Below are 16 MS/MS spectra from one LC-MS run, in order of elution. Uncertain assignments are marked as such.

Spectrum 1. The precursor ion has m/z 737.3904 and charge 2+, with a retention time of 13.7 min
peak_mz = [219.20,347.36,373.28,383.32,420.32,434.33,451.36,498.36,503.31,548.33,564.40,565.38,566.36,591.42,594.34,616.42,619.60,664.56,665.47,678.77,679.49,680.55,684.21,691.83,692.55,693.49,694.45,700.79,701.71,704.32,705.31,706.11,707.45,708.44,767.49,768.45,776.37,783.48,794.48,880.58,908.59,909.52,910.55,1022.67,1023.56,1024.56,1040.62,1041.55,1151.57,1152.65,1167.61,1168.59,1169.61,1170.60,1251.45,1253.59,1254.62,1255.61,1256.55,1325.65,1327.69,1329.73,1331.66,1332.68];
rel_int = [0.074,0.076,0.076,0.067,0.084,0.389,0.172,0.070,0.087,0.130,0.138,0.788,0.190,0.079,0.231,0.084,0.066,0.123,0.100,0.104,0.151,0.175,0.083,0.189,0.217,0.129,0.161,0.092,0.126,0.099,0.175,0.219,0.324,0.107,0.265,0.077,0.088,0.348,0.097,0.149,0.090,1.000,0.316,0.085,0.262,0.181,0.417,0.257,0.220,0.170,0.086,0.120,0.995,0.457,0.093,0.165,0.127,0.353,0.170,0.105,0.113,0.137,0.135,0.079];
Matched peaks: [(451.36, "y(1) +K(itraq8)"), (565.38, "y(2) +N"), (680.55, "y(3) +D"), (767.49, "y(4) +S"), (880.58, "y(5) +I"), (1040.62, "y(6) +C(cam)"), (434.33, "b(1) +(itraq8)-E"), (594.34, "b(2) +C(cam)"), (707.45, "b(3) +I"), (794.48, "b(4) +S"), (909.52, "b(5) +D"), (1023.56, "b(6) +N"), (548.33, "y(2)-NH3"), (776.37, "b(4)-H2O"), (679.49, "a(3)"), (708.44, "b(3) isotope"), (768.45, "y(4) isotope"), (910.55, "b(5) isotope"), (1024.56, "b(6) isotope"), (1041.55, "y(6) isotope")]
Top hit: (itraq8)-EC(cam)ISDNK(itraq8)
Estimated confidence: highly likely, 95%
Not ruled out: none
Modifications: an iTRAQ 8-plex tag on the N-terminus, carbamidomethylation on C2 and an iTRAQ 8-plex tag on K7; Molecular formula: C47[13C]14H104N16[15N]2O21S; Precursor mass error: -6.2 ppm

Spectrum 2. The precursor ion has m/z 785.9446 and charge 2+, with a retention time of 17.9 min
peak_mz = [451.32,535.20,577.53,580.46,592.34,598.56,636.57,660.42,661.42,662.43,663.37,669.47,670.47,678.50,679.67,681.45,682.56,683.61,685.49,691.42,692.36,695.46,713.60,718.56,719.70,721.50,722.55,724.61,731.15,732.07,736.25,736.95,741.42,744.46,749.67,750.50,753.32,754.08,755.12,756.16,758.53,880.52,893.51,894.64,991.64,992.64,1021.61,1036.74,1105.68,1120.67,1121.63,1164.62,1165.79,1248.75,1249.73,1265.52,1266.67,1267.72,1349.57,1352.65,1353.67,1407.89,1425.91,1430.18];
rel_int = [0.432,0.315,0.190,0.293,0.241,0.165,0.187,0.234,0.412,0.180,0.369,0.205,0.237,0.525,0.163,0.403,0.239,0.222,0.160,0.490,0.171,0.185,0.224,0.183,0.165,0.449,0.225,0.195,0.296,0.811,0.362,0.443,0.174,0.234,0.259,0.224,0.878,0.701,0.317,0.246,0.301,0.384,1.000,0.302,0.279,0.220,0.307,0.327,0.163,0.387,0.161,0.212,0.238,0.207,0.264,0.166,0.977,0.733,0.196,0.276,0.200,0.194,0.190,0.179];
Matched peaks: nothing assigned
Top hit: no peptide assigned

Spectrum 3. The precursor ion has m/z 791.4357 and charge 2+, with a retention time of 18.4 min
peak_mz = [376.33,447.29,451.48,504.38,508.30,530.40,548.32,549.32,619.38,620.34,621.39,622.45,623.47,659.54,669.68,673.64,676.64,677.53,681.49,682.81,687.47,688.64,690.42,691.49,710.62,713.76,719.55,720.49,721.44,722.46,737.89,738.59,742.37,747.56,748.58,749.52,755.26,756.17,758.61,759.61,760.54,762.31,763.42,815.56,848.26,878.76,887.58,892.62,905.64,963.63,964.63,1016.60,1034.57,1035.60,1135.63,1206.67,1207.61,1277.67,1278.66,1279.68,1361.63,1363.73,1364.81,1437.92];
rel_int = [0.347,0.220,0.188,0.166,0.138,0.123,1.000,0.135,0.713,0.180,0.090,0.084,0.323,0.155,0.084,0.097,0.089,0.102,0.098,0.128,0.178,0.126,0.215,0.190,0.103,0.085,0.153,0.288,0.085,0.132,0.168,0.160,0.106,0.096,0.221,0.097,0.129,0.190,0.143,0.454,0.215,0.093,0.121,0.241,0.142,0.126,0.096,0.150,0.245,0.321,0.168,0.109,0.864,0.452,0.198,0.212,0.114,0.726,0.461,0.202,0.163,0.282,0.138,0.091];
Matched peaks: [(451.48, "y(1) +K(itraq8)"), (548.32, "y(2) +P"), (677.53, "y(3) +E"), (892.62, "y(5) +SQ"), (963.63, "y(6) +A"), (1135.63, "y(8) +GD"), (1206.67, "y(9) +A"), (376.33, "b(1) +(itraq8)-A"), (447.29, "b(2) +A"), (504.38, "b(3) +G"), (619.38, "b(4) +D"), (690.42, "b(5) +A"), (905.64, "b(7) +SQ"), (1034.57, "b(8) +E"), (530.40, "y(2)-H2O"), (887.58, "b(7)-H2O"), (1016.60, "b(8)-H2O"), (549.32, "y(2) isotope"), (620.34, "b(4) isotope"), (964.63, "y(6) isotope"), (1035.60, "b(8) isotope"), (1207.61, "y(9) isotope")]
Top hit: (itraq8)-AAGDASQEPK(itraq8)
Estimated confidence: almost certain, 99%
Not ruled out: none
Modifications: an iTRAQ 8-plex tag on the N-terminus and an iTRAQ 8-plex tag on K10; Molecular formula: C53[13C]14H112N18[15N]2O23; Precursor mass error: -3.2 ppm

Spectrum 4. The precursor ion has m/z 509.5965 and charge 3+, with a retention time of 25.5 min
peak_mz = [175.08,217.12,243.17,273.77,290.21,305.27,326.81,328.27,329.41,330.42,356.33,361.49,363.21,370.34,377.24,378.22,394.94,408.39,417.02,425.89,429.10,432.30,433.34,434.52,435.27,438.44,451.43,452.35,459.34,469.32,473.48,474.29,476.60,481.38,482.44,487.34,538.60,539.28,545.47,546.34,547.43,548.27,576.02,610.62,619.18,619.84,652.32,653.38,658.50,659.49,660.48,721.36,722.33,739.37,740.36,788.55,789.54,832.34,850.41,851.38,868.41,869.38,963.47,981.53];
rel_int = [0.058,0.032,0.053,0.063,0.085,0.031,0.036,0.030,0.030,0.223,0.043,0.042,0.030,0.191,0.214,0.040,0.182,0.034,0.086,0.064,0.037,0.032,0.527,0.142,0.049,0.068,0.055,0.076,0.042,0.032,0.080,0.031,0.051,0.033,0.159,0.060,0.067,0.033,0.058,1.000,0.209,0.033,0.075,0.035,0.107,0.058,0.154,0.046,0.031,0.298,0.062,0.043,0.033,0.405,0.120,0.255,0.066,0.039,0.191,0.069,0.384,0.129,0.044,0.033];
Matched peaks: [(175.08, "y(1) +R"), (290.21, "y(2) +D"), (377.24, "y(3) +S"), (652.32, "y(5) +M(ox)Q"), (326.81, "y(5) 2+"), (739.37, "y(6) +S"), (370.34, "y(6) 2+"), (868.41, "y(7) +E"), (981.53, "y(8) +L"), (433.34, "b(1) +(itraq8)-Q"), (546.34, "b(2) +I"), (659.49, "b(3) +L"), (330.42, "b(3) 2+"), (788.55, "b(4) +E"), (394.94, "b(4) 2+"), (438.44, "b(5) 2+ +S"), (619.18, "b(8) 2+ +M(ox)QS"), (487.34, "y(4)-H2O"), (721.36, "y(6)-H2O"), (850.41, "y(7)-H2O"), (963.47, "y(8)-H2O"), (482.44, "y(8)-H2O 2+"), (378.22, "y(3) isotope"), (434.52, "b(1) isotope"), (547.43, "b(2) isotope"), (653.38, "y(5) isotope"), (660.48, "b(3) isotope"), (740.36, "y(6) isotope"), (789.54, "b(4) isotope"), (869.38, "y(7) isotope")]
Top hit: (itraq8)-QILESM(ox)QSDR
Estimated confidence: almost certain, 99%
Not ruled out: none
Modifications: an iTRAQ 8-plex tag on the N-terminus and oxidation on M6; Molecular formula: C55[13C]7H107N18[15N]O23S; Precursor mass error: -2.4 ppm

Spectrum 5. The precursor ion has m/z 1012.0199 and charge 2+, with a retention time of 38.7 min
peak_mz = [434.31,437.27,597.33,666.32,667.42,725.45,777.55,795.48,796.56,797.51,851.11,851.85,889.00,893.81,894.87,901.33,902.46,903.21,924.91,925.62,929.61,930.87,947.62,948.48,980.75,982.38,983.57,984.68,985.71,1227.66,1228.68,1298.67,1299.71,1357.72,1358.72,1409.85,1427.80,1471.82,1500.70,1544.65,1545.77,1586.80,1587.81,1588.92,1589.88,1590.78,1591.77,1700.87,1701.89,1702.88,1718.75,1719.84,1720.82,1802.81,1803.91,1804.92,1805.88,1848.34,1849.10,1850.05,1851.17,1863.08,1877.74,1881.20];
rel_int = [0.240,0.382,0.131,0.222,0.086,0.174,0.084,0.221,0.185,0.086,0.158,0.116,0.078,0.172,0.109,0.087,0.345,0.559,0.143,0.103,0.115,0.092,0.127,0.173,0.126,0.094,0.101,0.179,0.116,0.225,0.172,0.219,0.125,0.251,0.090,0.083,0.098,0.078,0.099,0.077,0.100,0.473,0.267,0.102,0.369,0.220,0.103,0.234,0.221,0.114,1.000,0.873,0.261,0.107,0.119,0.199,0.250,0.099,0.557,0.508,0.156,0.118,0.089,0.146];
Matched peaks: [(437.27, "y(3) +FDR"), (666.32, "y(5) +ND"), (1227.66, "y(7) +K(itraq8)E"), (1298.67, "y(8) +A"), (1589.88, "y(10) +YQ"), (434.31, "b(1) +(itraq8)-E"), (597.33, "b(2) +Y"), (725.45, "b(3) +Q"), (1357.72, "b(6) +AK(itraq8)E"), (1471.82, "b(7) +N"), (1586.80, "b(8) +D"), (1849.10, "b(10) +FD"), (795.48, "y(6) or y(10) 2+"), (667.42, "y(5) isotope"), (1299.71, "y(8) isotope"), (1358.72, "b(6) isotope"), (1587.81, "b(8) isotope"), (1590.78, "y(10) isotope"), (1850.05, "b(10) isotope")]
Top hit: (itraq8)-EYQAK(itraq8)ENDFDR
Estimated confidence: almost certain, 99%
Not ruled out: none
Modifications: an iTRAQ 8-plex tag on the N-terminus and an iTRAQ 8-plex tag on K5; Molecular formula: C74[13C]14H135N23[15N]2O29; Precursor mass error: -0.8 ppm

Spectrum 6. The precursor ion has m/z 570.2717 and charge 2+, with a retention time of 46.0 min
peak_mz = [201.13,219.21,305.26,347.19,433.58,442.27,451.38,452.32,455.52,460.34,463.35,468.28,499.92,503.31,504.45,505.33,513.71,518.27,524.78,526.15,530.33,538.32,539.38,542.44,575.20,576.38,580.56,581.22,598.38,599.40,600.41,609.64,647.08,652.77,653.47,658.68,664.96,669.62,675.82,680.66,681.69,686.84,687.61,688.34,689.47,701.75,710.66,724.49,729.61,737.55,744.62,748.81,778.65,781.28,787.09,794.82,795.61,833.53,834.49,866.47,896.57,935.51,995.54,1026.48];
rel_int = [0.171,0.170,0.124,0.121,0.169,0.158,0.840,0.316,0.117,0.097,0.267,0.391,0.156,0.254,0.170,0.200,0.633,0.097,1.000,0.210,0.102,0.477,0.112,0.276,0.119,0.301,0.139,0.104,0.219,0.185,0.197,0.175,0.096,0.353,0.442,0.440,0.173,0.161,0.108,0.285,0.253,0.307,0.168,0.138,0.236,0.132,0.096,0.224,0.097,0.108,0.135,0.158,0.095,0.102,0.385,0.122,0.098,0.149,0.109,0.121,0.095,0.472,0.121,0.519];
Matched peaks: nothing assigned
Top hit: unidentified

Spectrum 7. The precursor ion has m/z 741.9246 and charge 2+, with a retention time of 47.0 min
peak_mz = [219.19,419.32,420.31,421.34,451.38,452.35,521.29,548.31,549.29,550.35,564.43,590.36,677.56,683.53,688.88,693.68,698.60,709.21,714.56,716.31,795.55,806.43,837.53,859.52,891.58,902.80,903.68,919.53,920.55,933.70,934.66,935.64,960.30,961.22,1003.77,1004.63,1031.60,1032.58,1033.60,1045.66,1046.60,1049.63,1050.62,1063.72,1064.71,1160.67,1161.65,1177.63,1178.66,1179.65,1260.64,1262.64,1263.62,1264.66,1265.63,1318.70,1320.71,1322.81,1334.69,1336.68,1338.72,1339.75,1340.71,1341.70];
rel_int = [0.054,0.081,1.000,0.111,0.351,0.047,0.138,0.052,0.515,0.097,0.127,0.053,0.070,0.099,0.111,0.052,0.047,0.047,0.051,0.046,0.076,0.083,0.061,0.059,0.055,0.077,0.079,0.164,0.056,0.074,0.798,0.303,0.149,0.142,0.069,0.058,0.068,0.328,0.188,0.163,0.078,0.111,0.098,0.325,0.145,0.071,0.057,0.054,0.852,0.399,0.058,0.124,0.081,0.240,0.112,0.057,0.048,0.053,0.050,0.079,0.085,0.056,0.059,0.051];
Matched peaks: [(451.38, "y(1) +K(itraq8)"), (564.43, "y(2) +L"), (677.56, "y(3) +L"), (837.53, "y(4) +C(cam)"), (419.32, "y(4) 2+"), (934.66, "y(5) +P"), (1063.72, "y(6) +E"), (420.31, "b(1) +(itraq8)-D"), (549.29, "b(2) +E"), (806.43, "b(4) +PC(cam)"), (919.53, "b(5) +L"), (1032.58, "b(6) +L"), (1045.66, "y(6)-H2O"), (521.29, "a(2)"), (891.58, "a(5)"), (421.34, "b(1) isotope"), (452.35, "y(1) isotope"), (550.35, "b(2) isotope"), (920.55, "b(5) isotope"), (935.64, "y(5) isotope"), (1033.60, "b(6) isotope"), (1064.71, "y(6) isotope")]
Top hit: (itraq8)-DEPC(cam)LLK(itraq8)
Estimated confidence: highly likely, 90%
Not ruled out: none
Modifications: an iTRAQ 8-plex tag on the N-terminus, carbamidomethylation on C4 and an iTRAQ 8-plex tag on K7; Molecular formula: C51[13C]14H111N15[15N]2O19S; Precursor mass error: -1.8 ppm

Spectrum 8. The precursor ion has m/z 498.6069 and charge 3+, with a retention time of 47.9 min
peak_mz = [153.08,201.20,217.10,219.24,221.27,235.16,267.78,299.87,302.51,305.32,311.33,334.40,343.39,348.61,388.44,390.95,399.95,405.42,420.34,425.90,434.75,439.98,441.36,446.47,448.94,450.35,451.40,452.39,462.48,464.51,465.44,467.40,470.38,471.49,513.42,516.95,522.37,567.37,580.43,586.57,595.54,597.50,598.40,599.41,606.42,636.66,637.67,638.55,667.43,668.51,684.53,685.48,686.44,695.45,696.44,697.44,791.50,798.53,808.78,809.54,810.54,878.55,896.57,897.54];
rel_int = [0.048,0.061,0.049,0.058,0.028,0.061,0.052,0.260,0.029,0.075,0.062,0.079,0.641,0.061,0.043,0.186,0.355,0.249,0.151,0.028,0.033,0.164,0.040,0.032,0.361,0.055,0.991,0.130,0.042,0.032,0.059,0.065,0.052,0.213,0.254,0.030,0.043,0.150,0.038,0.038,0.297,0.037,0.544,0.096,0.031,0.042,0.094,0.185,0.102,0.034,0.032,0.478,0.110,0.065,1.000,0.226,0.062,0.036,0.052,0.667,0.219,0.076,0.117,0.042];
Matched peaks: [(451.40, "y(1) +K(itraq8)"), (598.40, "y(2) +M(ox)"), (299.87, "y(2) 2+"), (685.48, "y(3) +S"), (343.39, "y(3) 2+"), (798.53, "y(4) +L"), (399.95, "y(4) 2+"), (464.51, "y(5) 2+ +E"), (420.34, "b(1) +(itraq8)-D"), (567.37, "b(2) +F"), (696.44, "b(3) +E"), (809.54, "b(4) +L"), (405.42, "b(4) 2+"), (896.57, "b(5) +S"), (448.94, "b(5) 2+"), (522.37, "b(6) 2+ +M(ox)"), (580.43, "y(2)-H2O"), (667.43, "y(3)-H2O"), (390.95, "y(4)-H2O 2+"), (791.50, "b(4)-H2O"), (878.55, "b(5)-H2O"), (439.98, "b(5)-H2O 2+"), (513.42, "b(6)-H2O 2+"), (452.39, "y(1) isotope"), (599.41, "y(2) isotope"), (686.44, "y(3) isotope"), (697.44, "b(3) isotope"), (810.54, "b(4) isotope"), (897.54, "b(5) isotope")]
Top hit: (itraq8)-DFELSM(ox)K(itraq8)
Estimated confidence: highly likely, 95%
Not ruled out: none
Modifications: an iTRAQ 8-plex tag on the N-terminus, oxidation on M6 and an iTRAQ 8-plex tag on K7; Molecular formula: C52[13C]14H108N14[15N]2O20S; Precursor mass error: -4.6 ppm

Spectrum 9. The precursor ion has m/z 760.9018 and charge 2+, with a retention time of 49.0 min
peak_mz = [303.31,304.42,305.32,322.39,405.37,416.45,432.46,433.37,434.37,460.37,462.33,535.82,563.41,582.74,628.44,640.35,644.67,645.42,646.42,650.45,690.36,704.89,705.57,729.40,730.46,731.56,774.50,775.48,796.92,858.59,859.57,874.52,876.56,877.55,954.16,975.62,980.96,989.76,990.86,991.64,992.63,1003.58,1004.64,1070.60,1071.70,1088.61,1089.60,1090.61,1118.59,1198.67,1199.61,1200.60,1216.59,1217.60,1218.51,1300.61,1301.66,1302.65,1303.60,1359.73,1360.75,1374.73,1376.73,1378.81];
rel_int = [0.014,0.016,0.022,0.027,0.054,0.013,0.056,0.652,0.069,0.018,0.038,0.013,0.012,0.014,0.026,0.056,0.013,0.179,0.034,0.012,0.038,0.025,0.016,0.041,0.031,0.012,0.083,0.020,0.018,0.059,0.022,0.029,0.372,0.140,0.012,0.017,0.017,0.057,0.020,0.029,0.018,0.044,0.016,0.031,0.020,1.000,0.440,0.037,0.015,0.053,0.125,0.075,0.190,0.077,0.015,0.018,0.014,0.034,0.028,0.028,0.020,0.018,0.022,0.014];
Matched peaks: [(563.41, "y(4)"), (876.56, "y(7) +EPS"), (991.64, "y(8) +D"), (1088.61, "y(9) +P"), (433.37, "b(1) +(itraq8)-Q"), (645.42, "b(3) +PD"), (774.50, "b(4) +E"), (729.40, "y(6)-H2O"), (858.59, "y(7)-H2O"), (1070.60, "y(9)-H2O"), (628.44, "b(3)-NH3"), (1216.59, "b(8)-NH3"), (405.37, "a(1)"), (434.37, "b(1) isotope"), (646.42, "b(3) isotope"), (775.48, "b(4) isotope"), (877.55, "y(7) isotope"), (992.63, "y(8) isotope"), (1071.70, "y(9)-H2O isotope"), (1089.60, "y(9) isotope"), (1217.60, "b(8)-NH3 isotope")]
Top hit: (itraq8)-QPDEPSFQIR
Estimated confidence: almost certain, 99%
Not ruled out: none
Modifications: an iTRAQ 8-plex tag on the N-terminus; Molecular formula: C60[13C]7H105N18[15N]O21; Precursor mass error: -3.1 ppm

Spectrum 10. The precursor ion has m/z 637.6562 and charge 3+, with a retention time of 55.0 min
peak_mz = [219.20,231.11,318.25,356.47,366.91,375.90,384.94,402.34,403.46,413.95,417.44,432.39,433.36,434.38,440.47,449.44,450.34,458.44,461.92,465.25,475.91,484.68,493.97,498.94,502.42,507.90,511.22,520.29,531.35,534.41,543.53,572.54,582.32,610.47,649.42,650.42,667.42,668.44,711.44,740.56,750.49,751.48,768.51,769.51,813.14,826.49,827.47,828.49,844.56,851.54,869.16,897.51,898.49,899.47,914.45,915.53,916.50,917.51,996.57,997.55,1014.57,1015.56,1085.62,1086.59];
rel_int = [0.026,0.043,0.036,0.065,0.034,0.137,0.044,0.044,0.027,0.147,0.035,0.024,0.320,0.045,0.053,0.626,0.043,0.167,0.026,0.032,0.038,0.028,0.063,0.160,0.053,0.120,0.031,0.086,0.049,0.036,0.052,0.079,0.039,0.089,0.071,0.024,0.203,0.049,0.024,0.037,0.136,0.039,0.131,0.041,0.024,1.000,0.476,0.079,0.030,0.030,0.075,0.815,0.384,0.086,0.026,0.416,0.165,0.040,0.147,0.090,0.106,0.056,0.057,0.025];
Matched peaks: nothing assigned
Top hit: no confident match

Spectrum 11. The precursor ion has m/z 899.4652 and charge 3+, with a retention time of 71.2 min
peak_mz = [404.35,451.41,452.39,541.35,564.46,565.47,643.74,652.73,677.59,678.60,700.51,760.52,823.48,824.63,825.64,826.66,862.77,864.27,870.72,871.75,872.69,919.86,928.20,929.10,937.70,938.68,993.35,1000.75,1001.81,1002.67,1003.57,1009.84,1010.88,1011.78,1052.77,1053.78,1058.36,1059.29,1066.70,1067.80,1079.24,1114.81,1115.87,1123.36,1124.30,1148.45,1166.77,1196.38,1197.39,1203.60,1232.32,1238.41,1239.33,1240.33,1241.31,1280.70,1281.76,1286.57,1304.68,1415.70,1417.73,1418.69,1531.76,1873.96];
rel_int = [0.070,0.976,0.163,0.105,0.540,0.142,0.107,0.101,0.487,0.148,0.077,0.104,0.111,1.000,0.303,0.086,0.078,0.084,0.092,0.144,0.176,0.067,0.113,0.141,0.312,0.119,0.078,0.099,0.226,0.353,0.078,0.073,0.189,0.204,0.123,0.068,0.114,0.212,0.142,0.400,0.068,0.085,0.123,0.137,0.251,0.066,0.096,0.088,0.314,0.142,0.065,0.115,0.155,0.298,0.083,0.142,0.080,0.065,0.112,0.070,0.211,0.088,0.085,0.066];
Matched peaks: [(451.41, "y(1) +K(itraq8)"), (677.59, "y(3) +PE"), (824.63, "y(4) +F"), (1059.29, "b(15) 2+"), (870.72, "b(12)-H2O 2+"), (1001.81, "b(14)-H2O 2+"), (1114.81, "b(16)-H2O 2+"), (1066.70, "a(6)"), (1010.88, "b(14) 2+ or y(6)"), (452.39, "y(1) isotope"), (678.60, "y(3) isotope")]
Top hit: (itraq8)-HYGYLRFDAC(cam)VADFPEK(itraq8)
Estimated confidence: more likely than not, 65%
Not ruled out: none

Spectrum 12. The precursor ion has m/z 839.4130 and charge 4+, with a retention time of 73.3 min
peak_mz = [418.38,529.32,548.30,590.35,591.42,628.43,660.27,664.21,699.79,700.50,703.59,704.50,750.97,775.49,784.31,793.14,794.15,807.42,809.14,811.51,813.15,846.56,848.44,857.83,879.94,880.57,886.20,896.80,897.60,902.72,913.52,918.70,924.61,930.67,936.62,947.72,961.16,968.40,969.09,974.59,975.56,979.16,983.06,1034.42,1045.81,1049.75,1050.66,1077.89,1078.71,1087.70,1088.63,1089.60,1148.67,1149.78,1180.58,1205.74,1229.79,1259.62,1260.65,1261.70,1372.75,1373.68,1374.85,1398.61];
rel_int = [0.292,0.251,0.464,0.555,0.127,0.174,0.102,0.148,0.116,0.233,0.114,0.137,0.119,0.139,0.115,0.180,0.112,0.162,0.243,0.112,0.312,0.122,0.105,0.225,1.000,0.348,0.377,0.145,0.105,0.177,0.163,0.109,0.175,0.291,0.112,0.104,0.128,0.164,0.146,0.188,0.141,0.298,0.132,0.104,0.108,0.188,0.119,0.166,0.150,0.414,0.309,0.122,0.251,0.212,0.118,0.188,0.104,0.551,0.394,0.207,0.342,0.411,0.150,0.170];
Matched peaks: [(548.30, "y(2) +PK(itraq8)"), (809.14, "y(11) 2+"), (857.83, "y(12) 2+ +P"), (886.20, "y(13) 2+ +G"), (979.16, "y(15) 2+ +GE"), (924.61, "b(5)"), (1398.61, "b(9)"), (1229.79, "b(19) 2+"), (961.16, "b(15)-H2O 2+")]
Top hit: (itraq8)-FC(cam)IQAC(cam)NEAGEGPLSQEYVFTTPK(itraq8)
Estimated confidence: more likely than not, 75%
Not ruled out: none

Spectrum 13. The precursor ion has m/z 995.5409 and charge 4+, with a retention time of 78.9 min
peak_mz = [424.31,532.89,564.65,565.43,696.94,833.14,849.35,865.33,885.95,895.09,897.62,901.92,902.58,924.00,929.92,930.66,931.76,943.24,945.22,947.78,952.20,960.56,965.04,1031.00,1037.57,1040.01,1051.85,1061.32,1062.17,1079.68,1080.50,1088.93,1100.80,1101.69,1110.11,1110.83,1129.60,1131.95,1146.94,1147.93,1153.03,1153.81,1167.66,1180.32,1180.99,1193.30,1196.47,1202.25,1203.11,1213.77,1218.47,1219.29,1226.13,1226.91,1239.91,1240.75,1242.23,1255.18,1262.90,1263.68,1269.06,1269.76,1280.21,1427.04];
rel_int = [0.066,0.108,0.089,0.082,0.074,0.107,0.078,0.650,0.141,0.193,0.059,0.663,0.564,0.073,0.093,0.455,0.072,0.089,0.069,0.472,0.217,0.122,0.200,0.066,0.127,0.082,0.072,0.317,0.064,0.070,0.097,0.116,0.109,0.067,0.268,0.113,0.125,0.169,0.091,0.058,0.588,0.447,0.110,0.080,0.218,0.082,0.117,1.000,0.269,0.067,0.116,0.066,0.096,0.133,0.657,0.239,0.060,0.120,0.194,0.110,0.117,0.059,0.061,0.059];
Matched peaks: nothing assigned
Top hit: unidentified

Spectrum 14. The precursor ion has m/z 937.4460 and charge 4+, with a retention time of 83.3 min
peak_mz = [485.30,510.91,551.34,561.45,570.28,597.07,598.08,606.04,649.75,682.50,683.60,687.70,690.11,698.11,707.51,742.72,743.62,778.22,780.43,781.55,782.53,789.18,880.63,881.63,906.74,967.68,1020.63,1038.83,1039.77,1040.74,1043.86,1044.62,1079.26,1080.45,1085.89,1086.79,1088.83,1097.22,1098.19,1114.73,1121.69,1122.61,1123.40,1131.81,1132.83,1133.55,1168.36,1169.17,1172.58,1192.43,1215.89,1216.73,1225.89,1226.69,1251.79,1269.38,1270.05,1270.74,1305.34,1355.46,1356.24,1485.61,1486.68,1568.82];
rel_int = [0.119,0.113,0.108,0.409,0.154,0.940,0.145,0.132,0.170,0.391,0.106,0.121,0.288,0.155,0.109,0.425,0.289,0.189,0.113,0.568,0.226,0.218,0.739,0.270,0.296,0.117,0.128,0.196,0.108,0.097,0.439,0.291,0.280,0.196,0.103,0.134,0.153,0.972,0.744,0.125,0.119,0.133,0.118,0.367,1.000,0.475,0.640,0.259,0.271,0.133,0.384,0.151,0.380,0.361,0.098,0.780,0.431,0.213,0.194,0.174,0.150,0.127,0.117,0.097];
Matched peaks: nothing assigned
Top hit: not identified

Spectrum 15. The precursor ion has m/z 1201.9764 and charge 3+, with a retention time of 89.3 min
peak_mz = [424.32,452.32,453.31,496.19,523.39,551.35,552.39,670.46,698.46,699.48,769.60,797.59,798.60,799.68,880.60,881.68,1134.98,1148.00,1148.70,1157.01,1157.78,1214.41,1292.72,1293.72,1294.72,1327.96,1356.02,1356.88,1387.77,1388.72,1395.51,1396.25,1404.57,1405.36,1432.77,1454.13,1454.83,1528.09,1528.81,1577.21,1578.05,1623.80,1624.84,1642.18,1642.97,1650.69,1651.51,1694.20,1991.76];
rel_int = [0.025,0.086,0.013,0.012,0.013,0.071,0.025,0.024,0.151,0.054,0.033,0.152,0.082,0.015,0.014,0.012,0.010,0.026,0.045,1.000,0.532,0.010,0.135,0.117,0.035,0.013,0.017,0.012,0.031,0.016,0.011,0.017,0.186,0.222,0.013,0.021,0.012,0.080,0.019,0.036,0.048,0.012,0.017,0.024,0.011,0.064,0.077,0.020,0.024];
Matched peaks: [(1387.77, "y(12)"), (1157.01, "y(21) 2+"), (1404.57, "y(26) 2+"), (452.32, "b(1) +(itraq8)-F"), (551.35, "b(2) +V"), (698.46, "b(3) +F"), (797.59, "b(4) +V"), (1292.72, "b(9)"), (1642.18, "b(28) 2+"), (1148.70, "b(19)-H2O 2+"), (424.32, "a(1)"), (670.46, "a(3)"), (769.60, "a(4)"), (453.31, "b(1) isotope"), (552.39, "b(2) isotope"), (699.48, "b(3) isotope"), (798.60, "b(4) isotope"), (1293.72, "b(9) isotope"), (1388.72, "y(12) isotope")]
Top hit: (itraq8)-FVFVPGPEDPGFGSILPRPPLAESITQEFR
Estimated confidence: highly likely, 90%
Not ruled out: none
Modifications: an iTRAQ 8-plex tag on the N-terminus; Molecular formula: C162[13C]7H255N40[15N]O46; Precursor mass error: -0.2 ppm

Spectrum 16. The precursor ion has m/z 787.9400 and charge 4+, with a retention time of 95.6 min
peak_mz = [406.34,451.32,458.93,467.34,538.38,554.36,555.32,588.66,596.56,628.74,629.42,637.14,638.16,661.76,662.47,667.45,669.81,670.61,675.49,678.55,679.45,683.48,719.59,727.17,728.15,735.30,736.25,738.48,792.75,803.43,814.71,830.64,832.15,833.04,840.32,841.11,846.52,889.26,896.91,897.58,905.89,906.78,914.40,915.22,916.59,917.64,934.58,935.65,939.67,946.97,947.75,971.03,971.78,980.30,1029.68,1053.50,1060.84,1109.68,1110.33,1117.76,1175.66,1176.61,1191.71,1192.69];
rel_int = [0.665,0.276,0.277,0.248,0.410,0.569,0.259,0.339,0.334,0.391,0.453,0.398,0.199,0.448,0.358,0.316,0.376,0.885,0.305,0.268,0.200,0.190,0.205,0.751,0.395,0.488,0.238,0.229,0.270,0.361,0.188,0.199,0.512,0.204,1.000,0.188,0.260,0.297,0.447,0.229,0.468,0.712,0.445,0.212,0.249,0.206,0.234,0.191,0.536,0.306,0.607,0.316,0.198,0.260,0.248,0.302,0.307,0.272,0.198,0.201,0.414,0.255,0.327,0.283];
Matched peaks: [(451.32, "y(1) +K(itraq8)"), (670.61, "y(6) 2+"), (897.58, "y(11) 2+"), (678.55, "b(12) 2+"), (735.30, "b(14) 2+ +GG"), (792.75, "b(15) 2+ +D"), (905.89, "b(17) 2+ +QP")]
Top hit: (itraq8)-ASSSPAAPGLDPGGDQPNRVSK(itraq8)K(itraq8)
Estimated confidence: about even, 50%
Not ruled out: none

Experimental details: The material is from Rattus rattus. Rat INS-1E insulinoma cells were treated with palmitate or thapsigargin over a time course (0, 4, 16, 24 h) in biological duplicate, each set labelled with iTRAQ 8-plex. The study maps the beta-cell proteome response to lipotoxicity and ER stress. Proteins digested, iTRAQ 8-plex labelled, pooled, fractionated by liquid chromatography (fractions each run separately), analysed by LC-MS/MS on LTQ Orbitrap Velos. Conditions of this sample: material: INS-1E insulinoma cells; strain: INS-1E. The protein sample was treated with trypsin for digestion. The instrument in this experiment was LTQ Orbitrap Velos; ions were fragmented by CID. MS2 resolution: low (0.5 m/z tolerance).